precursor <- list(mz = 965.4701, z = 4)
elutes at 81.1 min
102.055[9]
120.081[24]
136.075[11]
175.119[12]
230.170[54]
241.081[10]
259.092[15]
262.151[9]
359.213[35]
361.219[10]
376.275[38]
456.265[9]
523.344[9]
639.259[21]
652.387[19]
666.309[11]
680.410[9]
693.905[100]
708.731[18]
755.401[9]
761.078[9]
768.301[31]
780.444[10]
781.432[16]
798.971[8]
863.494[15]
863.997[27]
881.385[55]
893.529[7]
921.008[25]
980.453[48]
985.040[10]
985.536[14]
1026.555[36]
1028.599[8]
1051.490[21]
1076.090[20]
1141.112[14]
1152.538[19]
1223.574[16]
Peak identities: 102.055 imm E; 120.081 imm F; 175.119 y1+; 230.170 cleaved tag; 241.081 internal-EE-H2O; 259.092 internal-EE; 262.151 y2+; 359.213 b1+; 361.219 y3+; 456.265 b2+; 639.259 y5+; 652.387 b4+; 693.905 b8++; 768.301 y6+; 781.432 b5+; 798.971 b10++; 863.494 b11++; 863.997 b11++ iso1; 881.385 y7+; 921.008 b12++; 980.453 y8+; 985.040 b13++; 985.536 b13++ iso1; 1026.555 b14-H3PO4++; 1051.490 y9+; 1076.090 b15-H3PO4++; 1152.538 y10+; 1223.574 y11+
Sequences that fit:
#1 (+229.16)-EPPVEFTK(+229.16)PLEDQT(+79.97)VEEEATAVLEC(+45.99)EVSR (confidence 0.99)
PTMs: a TMT 6/10/11-plex tag on the N-terminus, a TMT 6/10/11-plex tag on K8, phosphorylation on T14 and methylthio (MMTS) blocking on C25; Elemental formula: C158[13C]8H267N36[15N]2O60PS2; Theoretical neutral mass: 3857.8398 Da; Matched intensity: 82%; Bonds covered: 19 of 28; From protein: Titin (Ttn, A2ASS6); Location: 14071-14099; Neutral mass: 3857.851 Da; Stretches of unproven order: P3-V4, F6-K8, P9-L10, T14-E18, C25-E26

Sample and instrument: Sample origin: Mus musculus. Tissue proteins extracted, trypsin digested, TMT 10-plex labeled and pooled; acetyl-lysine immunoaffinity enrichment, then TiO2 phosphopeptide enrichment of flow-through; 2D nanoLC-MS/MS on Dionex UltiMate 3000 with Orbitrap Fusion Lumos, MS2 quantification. The proteins underwent trypsin digestion. Instrument | Orbitrap Fusion Lumos.